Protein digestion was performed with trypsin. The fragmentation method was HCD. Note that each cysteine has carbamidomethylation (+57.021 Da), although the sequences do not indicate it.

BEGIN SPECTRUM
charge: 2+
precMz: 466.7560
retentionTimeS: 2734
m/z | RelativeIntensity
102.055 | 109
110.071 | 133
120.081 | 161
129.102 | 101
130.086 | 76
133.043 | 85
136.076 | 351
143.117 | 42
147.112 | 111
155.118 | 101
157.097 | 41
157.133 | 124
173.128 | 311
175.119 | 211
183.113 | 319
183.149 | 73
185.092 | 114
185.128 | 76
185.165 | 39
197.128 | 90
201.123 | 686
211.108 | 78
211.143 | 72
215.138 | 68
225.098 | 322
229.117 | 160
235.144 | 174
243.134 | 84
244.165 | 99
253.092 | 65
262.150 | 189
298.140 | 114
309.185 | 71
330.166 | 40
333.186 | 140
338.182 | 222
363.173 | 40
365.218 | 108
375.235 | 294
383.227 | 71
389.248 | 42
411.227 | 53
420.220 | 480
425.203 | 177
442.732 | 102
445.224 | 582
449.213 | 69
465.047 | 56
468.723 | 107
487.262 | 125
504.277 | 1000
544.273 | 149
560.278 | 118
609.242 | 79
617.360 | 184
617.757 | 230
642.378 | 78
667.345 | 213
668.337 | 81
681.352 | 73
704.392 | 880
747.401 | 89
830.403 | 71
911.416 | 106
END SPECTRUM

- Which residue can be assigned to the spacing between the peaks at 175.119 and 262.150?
  The gap amounts to 87.031; the matching residue is serine (S) at residue mass 87.032.

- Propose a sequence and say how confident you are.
  EVSIEISR 0.99

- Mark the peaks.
  y1 = 175.12, y2 = 262.15, y3 = 375.24, y4 = 504.28, y5 = 617.36, y5 2+ = 309.19, y6 = 704.39, b2 = 229.12, b2-H2O = 211.11, b3-H2O = 298.14, b4-H2O = 411.23, a1 = 102.06, a2 = 201.12, int(SIE) = 330.17
Probably mixed in: SHLLNCCPHDVLSGTR, 4+, precursor 467.22. Ions: b2 = 225.10, y3 = 333.19, b3 = 338.18, y4 = 420.22, y7 = 747.40